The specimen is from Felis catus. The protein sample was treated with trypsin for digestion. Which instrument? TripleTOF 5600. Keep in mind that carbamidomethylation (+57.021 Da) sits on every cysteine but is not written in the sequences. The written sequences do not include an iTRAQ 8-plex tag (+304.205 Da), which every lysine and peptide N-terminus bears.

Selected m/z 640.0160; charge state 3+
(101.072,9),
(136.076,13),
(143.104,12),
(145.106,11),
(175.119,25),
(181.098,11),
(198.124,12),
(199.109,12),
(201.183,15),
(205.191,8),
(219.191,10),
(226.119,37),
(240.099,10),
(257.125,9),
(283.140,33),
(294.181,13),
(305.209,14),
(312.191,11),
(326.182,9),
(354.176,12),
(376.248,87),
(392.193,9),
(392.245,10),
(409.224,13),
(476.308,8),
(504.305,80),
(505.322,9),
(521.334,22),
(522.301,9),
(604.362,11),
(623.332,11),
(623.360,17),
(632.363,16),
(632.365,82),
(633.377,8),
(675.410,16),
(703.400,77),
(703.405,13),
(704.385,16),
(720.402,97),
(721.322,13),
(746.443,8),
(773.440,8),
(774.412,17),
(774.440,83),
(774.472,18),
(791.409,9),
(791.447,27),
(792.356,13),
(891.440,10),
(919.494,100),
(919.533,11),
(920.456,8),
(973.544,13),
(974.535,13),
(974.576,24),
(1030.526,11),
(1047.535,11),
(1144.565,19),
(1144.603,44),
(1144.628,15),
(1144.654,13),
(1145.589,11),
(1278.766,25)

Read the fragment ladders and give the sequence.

Precursor m/z = 640.0160, charge = 3+, neutral mass = 1917.026 Da.

y series, read from the C-terminus, starting from water plus a proton (19.018):
y1 175.119: +156.101 = R
y3 409.224: +234.105 = tentatively A + Y, or F + S, or H + P, order unknown
y4 522.301: +113.077 = L/I
y5 623.360: +101.059 = T
y6 720.402: +97.042 = P
y7 791.447: +71.045 = A
y 919.494: +128.047 = tentatively Q, or A + G, order unknown
y 1144.603: +225.109 = tentatively P + Q, order unknown
From the last y ion to the whole peptide (MH+): 773.43 = an unassigned stretch

In the b series, reading runs from the N-terminus and begins at a proton (1.007):
b1 376.248: +375.241 = A with the terminal +304.21
b2 504.305: +128.057 = Q
b3 632.365: +128.060 = Q
b4 703.405: +71.040 = A
b5 774.440: +71.035 = A

Sequence with mass gaps: AQQAA[225.109][128.047]APTL[234.105]R. Leu and Ile weigh the same, so both are written L.

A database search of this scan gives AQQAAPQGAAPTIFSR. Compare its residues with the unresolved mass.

The gap of 225.109 is PQ, calculated 225.111.
The gap of 128.047 is GA, calculated 128.059.
The gap of 234.105 is FS, calculated 234.100.
Its calculated mass is 1917.038 Da, and the precursor gives 1917.026.

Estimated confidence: 99%
Fragment matches:
m/z 919.494: y9
m/z 720.402: y6
m/z 376.248: b1
m/z 774.440: b5
m/z 632.365: b3
m/z 504.305: b2
m/z 1144.603: y11
m/z 226.119: internal PQ
m/z 283.140: internal PQG
m/z 791.447: y7
m/z 175.119: y1
m/z 623.360: y5
m/z 774.412: y7-NH3
m/z 675.410: a4
m/z 294.181: internal PTI-H2O
m/z 703.405: b4
m/z 409.224: y3
m/z 198.124: internal PQ-CO
m/z 199.109: internal PT
m/z 354.176: internal APQG
m/z 1030.526: y10-NH3
m/z 604.362: a3
m/z 312.191: internal PTI
m/z 181.098: internal PT-H2O
m/z 522.301: y4
m/z 101.072: Q immonium
m/z 392.193: y3-NH3
m/z 257.125: internal QQ
m/z 476.308: a2
m/z 773.440: y7-H2O
m/z 746.443: a5